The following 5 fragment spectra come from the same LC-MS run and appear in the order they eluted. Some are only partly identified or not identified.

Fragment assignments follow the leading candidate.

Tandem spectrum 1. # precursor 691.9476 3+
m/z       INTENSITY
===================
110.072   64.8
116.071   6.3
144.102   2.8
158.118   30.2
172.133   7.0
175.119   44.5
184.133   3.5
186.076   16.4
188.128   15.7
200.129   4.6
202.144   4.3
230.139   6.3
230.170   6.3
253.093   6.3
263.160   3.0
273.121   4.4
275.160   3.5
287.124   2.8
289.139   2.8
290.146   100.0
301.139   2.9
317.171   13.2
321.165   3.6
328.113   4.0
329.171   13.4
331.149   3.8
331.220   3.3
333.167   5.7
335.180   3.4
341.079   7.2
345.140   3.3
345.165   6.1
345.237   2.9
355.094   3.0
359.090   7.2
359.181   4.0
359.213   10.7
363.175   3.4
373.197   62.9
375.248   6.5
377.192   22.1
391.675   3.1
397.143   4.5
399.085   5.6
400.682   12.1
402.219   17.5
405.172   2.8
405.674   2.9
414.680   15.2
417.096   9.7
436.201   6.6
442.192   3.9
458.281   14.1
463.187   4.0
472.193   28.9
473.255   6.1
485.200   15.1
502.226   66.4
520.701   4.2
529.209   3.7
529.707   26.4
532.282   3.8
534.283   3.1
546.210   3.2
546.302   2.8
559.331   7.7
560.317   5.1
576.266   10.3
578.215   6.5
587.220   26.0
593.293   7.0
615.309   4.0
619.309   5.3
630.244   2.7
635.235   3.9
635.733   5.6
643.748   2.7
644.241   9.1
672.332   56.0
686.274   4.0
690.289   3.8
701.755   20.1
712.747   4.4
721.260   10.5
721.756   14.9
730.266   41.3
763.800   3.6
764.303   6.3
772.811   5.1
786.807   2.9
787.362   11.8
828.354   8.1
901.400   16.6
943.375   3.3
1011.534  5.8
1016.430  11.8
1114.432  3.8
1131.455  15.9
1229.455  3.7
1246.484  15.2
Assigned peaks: 175.119 = y1 +R; 290.146 = y2 +D; 405.172 = y3 +D; 502.226 = y4 +P; 615.309 = y5 +I; 672.332 = y6 +G; 787.362 = y7 +D; 901.400 = y8 +N; 1016.430 = y9 +D; 1131.455 = y10 +D; 1246.484 = y11 +D; 402.219 = b2 +[TMT6plex]-GD; 473.255 = b3 +A; 576.266 = b4 +C; 828.354 = b6 +DH; 414.680 = b6++; 943.375 = b7 +D; 472.193 = b7++; 529.707 = b8++ +D; 587.220 = b9++ +D; 644.241 = b10++ +N; 701.755 = b11++ +D; 730.266 = b12++ +G; 786.807 = b13++ +I; 273.121 = y2-NH3; 485.200 = y4-NH3; 1114.432 = y10-NH3; 1229.455 = y11-NH3; 405.674 = b6-H2O++; 463.187 = b7-H2O++; 520.701 = b8-H2O++; 578.215 = b9-H2O++; 635.235 = b10-H2O++; 635.733 = b10-NH3++; 721.260 = b12-H2O++; 721.756 = b12-NH3++; 686.274 = prec-NH3+++; 253.093 = int(DH); 328.113 = int(PDD); 110.072 = imm(H); 230.170 = cleaved tag
Sequence: [TMT6plex]-GDACDHDDDNDGIPDDR [firm]
Chemical formula: C77[13C]4H121N24[15N]O37S
Explained intensity: 63%
Neutral mass: 2072.821 Da

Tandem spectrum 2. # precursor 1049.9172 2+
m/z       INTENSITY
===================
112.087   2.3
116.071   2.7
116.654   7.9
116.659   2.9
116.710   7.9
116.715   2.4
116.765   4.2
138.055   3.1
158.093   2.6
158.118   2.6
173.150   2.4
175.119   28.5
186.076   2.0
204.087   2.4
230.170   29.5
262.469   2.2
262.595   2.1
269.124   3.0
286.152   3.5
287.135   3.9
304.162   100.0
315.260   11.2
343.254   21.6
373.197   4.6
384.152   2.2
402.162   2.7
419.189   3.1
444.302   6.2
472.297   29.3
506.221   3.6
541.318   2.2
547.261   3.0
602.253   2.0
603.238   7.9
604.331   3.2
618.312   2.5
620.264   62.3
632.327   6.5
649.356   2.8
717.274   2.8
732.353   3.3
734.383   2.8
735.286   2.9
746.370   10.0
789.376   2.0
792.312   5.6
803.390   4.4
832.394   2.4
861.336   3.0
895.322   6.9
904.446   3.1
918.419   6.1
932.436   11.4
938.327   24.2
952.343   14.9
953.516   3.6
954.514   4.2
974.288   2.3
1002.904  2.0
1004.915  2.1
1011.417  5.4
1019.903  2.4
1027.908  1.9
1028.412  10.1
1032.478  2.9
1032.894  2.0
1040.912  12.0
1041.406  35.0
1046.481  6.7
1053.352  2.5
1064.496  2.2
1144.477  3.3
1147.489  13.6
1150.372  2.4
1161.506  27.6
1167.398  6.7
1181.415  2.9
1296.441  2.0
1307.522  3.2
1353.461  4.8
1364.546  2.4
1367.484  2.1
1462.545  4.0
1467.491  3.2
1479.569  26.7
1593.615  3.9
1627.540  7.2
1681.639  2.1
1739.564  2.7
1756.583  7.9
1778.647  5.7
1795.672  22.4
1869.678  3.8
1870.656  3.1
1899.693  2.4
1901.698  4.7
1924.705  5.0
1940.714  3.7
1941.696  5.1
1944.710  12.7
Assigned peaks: 175.119 = y1 +R; 304.162 = y2 +E; 419.189 = y3 +D; 506.221 = y4 +S; 620.264 = y5 +N; 735.286 = y6 +D; 792.312 = y7 +G; 952.343 = y8 +C[Carbamidomethyl]; 1181.415 = y10 +ND; 1296.441 = y11 +D; 1353.461 = y12 +G; 1627.540 = y14 +C[Carbamidomethyl]N; 1756.583 = y15 +E; 343.254 = b1 +[TMT6plex]-L; 472.297 = b2 +E; 632.327 = b3 +C[Carbamidomethyl]; 746.370 = b4 +N; 803.390 = b5 +G; 918.419 = b6 +D; 1147.489 = b8 +ND; 1307.522 = b9 +C[Carbamidomethyl]; 1364.546 = b10 +G; 1479.569 = b11 +D; 1593.615 = b12 +N; 1795.672 = b14 +SD; 1924.705 = b15 +E; 158.093 = y1-NH3; 286.152 = y2-H2O; 287.135 = y2-NH3; 402.162 = y3-NH3; 602.253 = y5-H2O; 603.238 = y5-NH3; 717.274 = y6-H2O; 1739.564 = y15-NH3; 1462.545 = b11-NH3; 1778.647 = b14-NH3; 315.260 = a1; 444.302 = a2; 604.331 = a3; 1040.912 = prec-H2O++; 1041.406 = prec-NH3++; 112.087 = imm(R-NH3); 230.170 = cleaved tag
Sequence: [TMT6plex]-LEC[Carbamidomethyl]NGDNDC[Carbamidomethyl]GDNSDER [fair]
Neutral mass: 2097.820 Da

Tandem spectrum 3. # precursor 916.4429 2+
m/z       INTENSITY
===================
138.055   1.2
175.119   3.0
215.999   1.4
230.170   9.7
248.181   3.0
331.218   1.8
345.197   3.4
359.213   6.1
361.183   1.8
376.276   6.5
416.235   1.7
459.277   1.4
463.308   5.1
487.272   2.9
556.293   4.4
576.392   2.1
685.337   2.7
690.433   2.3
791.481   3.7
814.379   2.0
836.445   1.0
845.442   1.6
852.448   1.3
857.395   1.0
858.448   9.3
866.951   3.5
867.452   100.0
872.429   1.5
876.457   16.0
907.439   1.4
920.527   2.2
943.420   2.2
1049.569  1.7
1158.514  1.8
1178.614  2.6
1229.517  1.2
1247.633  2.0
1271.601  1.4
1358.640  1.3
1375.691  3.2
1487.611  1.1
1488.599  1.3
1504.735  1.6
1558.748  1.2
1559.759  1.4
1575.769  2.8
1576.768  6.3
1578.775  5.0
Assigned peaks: 376.276 = y1 +K[TMT6plex]; 463.308 = y2 +S; 576.392 = y3 +L; 690.433 = y4 +N; 791.481 = y5 +T; 920.527 = y6 +E; 1049.569 = y7 +E; 1178.614 = y8 +E; 359.213 = b1 +[TMT6plex]-E; 416.235 = b2 +G; 487.272 = b3 +A; 1247.633 = y9-H3PO4; 1375.691 = y11-H3PO4; 556.293 = b4-H3PO4; 685.337 = b5-H3PO4; 814.379 = b6-H3PO4; 943.420 = b7-H3PO4; 1158.514 = b9-H3PO4; 1271.601 = b10-H3PO4; 1358.640 = b11-H3PO4; 331.218 = a1; 459.277 = a3; 867.452 = prec-H3PO4++; 907.439 = prec-H2O++; 230.170 = cleaved tag
Sequence: [TMT6plex]-EGAS[Phospho]EEETNLSK[TMT6plex] [firm]
Chemical formula: C67[13C]8H125N16[15N]2O32P
Explained intensity: 71%
Neutral mass: 1830.871 Da

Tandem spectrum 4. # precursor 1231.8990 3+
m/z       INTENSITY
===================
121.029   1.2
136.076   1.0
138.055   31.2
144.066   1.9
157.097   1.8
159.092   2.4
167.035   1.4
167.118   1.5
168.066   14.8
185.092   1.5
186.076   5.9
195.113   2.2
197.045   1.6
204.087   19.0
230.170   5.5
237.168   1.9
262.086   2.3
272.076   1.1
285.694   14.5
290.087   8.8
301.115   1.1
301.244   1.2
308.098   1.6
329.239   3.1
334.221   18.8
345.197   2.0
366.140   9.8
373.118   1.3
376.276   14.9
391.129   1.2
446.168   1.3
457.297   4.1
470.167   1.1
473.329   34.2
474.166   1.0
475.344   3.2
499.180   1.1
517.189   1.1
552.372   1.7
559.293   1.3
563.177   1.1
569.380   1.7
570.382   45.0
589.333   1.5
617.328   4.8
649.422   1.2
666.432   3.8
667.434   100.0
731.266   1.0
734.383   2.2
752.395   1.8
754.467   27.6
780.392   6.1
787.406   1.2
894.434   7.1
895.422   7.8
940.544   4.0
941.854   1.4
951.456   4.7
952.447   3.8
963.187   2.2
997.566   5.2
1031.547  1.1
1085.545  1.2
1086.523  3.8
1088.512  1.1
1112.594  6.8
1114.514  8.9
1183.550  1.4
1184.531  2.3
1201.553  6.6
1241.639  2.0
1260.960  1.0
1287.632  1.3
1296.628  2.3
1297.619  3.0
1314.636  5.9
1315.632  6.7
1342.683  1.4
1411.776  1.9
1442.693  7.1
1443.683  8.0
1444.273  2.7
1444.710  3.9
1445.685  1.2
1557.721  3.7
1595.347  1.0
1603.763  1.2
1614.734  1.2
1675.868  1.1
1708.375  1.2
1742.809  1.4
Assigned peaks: 376.276 = y1 +K[TMT6plex]; 473.329 = y2 +P; 237.168 = y2++; 570.382 = y3 +P; 285.694 = y3++; 667.434 = y4 +P; 334.221 = y4++; 754.467 = y5 +S; 940.544 = y6 +W; 997.566 = y7 +G; 1112.594 = y8 +N[Deamidated]; 1241.639 = y9 +E; 1342.683 = y10 +T; 1603.763 = y12 +TC[Carbamidomethyl]; 329.239 = b1 +[TMT6plex]-V; 457.297 = b2 +Q; 617.328 = b3 +C[Carbamidomethyl]; 780.392 = b4 +Y; 894.434 = b5 +N; 951.456 = b6 +G; 1114.514 = b7 +Y; 1201.553 = b8 +S; 1314.636 = b9 +L; 1442.693 = b10 +Q; 552.372 = y3-H2O; 649.422 = y4-H2O; 1183.550 = b8-H2O; 1184.531 = b8-NH3; 1296.628 = b9-H2O; 1297.619 = b9-NH3; 301.244 = a1; 589.333 = a3; 752.395 = a4; 1086.523 = a7; 157.097 = int(SP-CO); 167.118 = int(PP-CO); 185.092 = int(SP); 195.113 = int(PP); 262.086 = int(TC[Carbamidomethyl]); 301.115 = int(GQD); 373.118 = int(C[Carbamidomethyl]TE-H2O); 391.129 = int(C[Carbamidomethyl]TE); 446.168 = int(N[Deamidated]GWS); 136.076 = imm(Y); 159.092 = imm(W); 230.170 = cleaved tag; 1315.632 = b9 M+1
Sequence: [TMT6plex]-VQC[Carbamidomethyl]YNGYSLQNGQDTMTC[Carbamidomethyl]TEN[Deamidated]GWSPPPK[TMT6plex] as its M+2 isotope [good]
Chemical formula: C152[13C]8H241N39[15N]2O53S3
Explained intensity: 70%
Neutral mass: 3692.675 Da (M+2 peak)

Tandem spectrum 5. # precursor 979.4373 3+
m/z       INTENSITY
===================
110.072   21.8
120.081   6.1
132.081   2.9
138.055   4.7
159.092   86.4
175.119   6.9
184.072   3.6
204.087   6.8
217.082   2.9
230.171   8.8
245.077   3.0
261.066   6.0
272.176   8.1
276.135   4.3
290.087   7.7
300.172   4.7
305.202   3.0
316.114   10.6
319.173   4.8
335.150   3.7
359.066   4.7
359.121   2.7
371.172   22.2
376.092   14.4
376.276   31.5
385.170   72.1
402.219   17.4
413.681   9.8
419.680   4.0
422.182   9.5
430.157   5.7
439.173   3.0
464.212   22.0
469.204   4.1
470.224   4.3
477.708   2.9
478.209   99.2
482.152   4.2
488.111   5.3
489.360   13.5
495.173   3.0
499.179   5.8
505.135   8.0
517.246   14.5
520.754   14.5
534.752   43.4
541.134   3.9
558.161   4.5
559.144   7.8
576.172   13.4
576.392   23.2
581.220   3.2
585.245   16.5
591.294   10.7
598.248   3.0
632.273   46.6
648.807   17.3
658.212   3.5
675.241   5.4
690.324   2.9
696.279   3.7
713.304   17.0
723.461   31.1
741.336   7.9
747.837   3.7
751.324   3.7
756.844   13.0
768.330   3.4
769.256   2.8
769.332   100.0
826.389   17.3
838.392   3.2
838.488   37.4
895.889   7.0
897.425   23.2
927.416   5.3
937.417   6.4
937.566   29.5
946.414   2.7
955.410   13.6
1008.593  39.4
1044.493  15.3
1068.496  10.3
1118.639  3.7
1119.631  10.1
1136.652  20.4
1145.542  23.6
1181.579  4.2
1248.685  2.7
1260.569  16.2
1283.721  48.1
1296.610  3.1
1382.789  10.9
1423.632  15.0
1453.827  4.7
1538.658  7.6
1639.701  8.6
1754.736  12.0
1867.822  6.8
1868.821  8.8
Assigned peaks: 175.119 = y1 +R; 335.150 = y2 +C[Carbamidomethyl]; 422.182 = y3 +S; 585.245 = y4 +Y; 713.304 = y5 +Q; 826.389 = y6 +L; 897.425 = y7 +A; 1044.493 = y8 +F; 1145.542 = y9 +T; 1260.569 = y10 +D; 1423.632 = y11 +Y; 1538.658 = y12 +D; 1639.701 = y13 +T; 1754.736 = y14 +D; 1867.822 = y15 +I; 402.219 = b2 +[TMT6plex]-GN[Deamidated]; 517.246 = b3 +D; 632.273 = b4 +D; 769.332 = b5 +H; 385.170 = b5++; 955.410 = b6 +W; 478.209 = b6++; 1068.496 = b7 +I; 534.752 = b7++; 1181.579 = b8 +I; 591.294 = b8++; 1296.610 = b9 +D; 648.807 = b9++; 756.844 = b11++ +TD; 895.889 = b13++ +YD; 946.414 = b14++ +T; 696.279 = y5-NH3; 751.324 = b5-H2O; 469.204 = b6-H2O++; 690.324 = b10-H2O++; 747.837 = b11-H2O++; 741.336 = a5; 927.416 = a6; 217.082 = int(DT); 272.176 = int(WI-CO); 300.172 = int(WI); 439.173 = int(DHW); 495.173 = int(DTDY); 110.072 = imm(H); 120.081 = imm(F); 159.092 = imm(W); 230.171 = cleaved tag; 1868.821 = y15 M+1
Sequence: [TMT6plex]-GN[Deamidated]DDHWIIDTDYDTFALQYSC[Carbamidomethyl]R as its M+1 isotope [good]
Chemical formula: C126[13C]4H184N31[15N]O44S
Explained intensity: 61%
Neutral mass: 2935.290 Da (M+1 peak)

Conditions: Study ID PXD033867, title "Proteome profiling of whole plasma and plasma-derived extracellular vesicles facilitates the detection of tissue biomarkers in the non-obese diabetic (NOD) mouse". The biological material was derived from Mus musculus. Conditions of this sample: strain: NOD; fraction: HiRIEF fraction 01. Enzymatic digestion was performed using trypsin. Instrument: Q Exactive HF, HCD.